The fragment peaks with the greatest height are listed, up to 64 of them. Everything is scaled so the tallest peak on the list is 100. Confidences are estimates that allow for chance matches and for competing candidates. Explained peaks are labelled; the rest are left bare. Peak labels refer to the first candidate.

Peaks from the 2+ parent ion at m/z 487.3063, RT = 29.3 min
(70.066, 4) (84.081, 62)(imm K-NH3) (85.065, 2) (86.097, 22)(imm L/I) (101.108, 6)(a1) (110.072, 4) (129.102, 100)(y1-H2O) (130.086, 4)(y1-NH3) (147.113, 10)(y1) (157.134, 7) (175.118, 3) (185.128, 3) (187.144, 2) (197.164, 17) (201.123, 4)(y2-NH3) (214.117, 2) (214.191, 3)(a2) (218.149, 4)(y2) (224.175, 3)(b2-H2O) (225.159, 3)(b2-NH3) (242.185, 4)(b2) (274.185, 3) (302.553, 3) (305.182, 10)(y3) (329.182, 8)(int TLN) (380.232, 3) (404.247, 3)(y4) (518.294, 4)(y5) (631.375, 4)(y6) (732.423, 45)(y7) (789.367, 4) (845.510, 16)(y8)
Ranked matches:
#1 KITLNVSAK [99%]
Chemical formula: C43H80N12O13; Error: +1.3 ppm; Share of listed intensity explained: 85%; Order not shown by the fragments: none

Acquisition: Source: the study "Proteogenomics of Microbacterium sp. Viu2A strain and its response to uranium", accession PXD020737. The sample originates from Microbacterium sp. Sample conditions: strain: Viu2A. Digestion of the proteins employed trypsin. The instrument used was Q Exactive HF.